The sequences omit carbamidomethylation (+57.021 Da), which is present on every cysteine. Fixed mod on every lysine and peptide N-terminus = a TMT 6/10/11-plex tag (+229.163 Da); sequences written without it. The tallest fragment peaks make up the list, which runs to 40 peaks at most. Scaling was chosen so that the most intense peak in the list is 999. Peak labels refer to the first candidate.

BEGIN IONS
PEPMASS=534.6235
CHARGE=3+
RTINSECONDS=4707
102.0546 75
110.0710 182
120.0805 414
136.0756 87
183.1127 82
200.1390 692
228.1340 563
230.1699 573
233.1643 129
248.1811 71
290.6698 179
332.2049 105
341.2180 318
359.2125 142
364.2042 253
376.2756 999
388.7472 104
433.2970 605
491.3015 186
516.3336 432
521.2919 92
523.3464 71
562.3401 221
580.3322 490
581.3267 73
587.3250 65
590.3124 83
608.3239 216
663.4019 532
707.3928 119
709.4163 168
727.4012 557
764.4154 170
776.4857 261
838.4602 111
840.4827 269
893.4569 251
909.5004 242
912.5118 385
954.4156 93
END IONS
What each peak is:
376.2756 → y1 +K
491.3015 → y2 +D
562.3401 → y3 +A
521.2919 → b3 +YGA
608.3239 → b4 +S
707.3928 → b5 +V
764.4154 → b6 +G
893.4569 → b7 +E
590.3124 → b4-H2O
580.3322 → a4
102.0546 → imm. E
120.0805 → imm. F
136.0756 → imm. Y
230.1699 → tag ion
What it could be: {"YGASVGEFADK": "very strong, 99%"}
Mods: only the fixed ones | Formula: C67[13C]8H114N14[15N]2O22 | Intensity explained: 37% | Bond coverage: 8 of 10 | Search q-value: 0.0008 | Protein match: ATP synthase subunit b (ATP5PB, A0ABI7Z181) | Location: 146-156 | Order not fixed by the main ion series: Y1-A3

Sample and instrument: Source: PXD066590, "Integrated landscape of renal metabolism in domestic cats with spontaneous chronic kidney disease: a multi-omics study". The sample was obtained from Felis catus. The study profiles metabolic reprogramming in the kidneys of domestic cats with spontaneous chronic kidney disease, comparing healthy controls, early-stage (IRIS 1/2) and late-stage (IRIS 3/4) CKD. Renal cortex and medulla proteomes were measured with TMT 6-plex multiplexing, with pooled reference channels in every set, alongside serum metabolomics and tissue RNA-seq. The sample: material: kidney medulla. The proteins underwent trypsin digestion. Data acquired on Orbitrap Fusion Lumos.